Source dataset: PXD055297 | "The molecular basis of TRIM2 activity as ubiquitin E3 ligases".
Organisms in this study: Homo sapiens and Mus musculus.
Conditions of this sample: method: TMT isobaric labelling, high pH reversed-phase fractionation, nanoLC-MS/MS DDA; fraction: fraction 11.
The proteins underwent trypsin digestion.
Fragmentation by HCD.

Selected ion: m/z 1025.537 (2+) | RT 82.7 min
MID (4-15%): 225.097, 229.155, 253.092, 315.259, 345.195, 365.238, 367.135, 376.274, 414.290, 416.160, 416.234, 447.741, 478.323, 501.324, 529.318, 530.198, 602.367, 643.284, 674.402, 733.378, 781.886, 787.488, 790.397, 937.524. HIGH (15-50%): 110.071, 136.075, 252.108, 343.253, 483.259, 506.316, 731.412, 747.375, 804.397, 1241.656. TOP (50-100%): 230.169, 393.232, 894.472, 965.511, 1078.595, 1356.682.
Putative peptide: (tmt)-LASTEYAIYDHNITPL
Confidence in the match: near certain
Modified residues: a TMT 6/10/11-plex tag on the N-terminus | Calculated monoisotopic mass: 2049.0622 Da | Bonds covered: 13 of 15 | Source protein: Integrator complex subunit 14 (Ints14, Q8R3P6) | Position in protein: 488-503 | Taxon: Mus musculus | Precursor neutral mass: 2049.059 Da | Cleavage: one end was not made by the enzyme
Assigned peaks:
y2 229.155
b1 343.253
b2 414.290
b3 501.324
b4 602.367
b5 731.412
b6 894.472
b7 965.511
b8 1078.595
b9 1241.656
b10 1356.682
b11(2+) 747.375
b12(2+) 804.397
a1 315.259
int DH-CO 225.097
int HN 252.108
int DH 253.092
int DHN 367.135
int YDHN 530.198
H immonium 110.071
Y immonium 136.075
whole tag 230.169